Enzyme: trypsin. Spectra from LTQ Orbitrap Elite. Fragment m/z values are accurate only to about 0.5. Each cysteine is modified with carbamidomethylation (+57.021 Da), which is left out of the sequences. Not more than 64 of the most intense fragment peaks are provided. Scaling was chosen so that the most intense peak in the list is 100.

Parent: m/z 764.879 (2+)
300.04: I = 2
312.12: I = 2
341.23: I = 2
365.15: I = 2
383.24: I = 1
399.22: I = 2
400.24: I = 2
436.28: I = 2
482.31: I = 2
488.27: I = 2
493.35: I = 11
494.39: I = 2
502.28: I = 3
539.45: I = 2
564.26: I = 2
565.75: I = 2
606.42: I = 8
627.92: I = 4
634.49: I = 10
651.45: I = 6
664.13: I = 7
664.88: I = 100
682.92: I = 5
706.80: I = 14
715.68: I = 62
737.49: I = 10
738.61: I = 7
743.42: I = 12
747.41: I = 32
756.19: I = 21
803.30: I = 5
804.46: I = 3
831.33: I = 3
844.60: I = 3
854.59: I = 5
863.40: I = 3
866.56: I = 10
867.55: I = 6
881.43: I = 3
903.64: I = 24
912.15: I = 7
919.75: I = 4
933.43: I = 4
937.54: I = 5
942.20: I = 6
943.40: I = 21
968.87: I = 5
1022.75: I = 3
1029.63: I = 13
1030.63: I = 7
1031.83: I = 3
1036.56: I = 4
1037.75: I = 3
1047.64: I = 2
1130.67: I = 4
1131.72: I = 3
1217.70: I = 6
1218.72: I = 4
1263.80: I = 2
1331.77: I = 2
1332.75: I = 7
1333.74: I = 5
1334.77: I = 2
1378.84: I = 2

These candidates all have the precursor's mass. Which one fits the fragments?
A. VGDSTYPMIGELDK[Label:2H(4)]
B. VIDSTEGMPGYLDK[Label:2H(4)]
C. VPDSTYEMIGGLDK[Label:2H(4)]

VPDSTYEMIGGLDK[Label:2H(4)] (C).

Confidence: near certain, 99%
Peaks accounted for: 436.28 = y4, 482.31 = b5-H2O, 493.35 = y5, 494.39 = y5 isotope, 606.42 = y6, 715.68 = y13++, 737.49 = y7, 756.19 = precursor-H2O++, 866.56 = y8, 867.55 = y8 isotope, 1029.63 = y9, 1030.63 = y9 isotope, 1036.56 = b9, 1037.75 = b9 isotope, 1130.67 = y10, 1131.72 = y10 isotope, 1217.70 = y11, 1218.72 = y11 isotope, 1332.75 = y12, 1333.74 = y12 isotope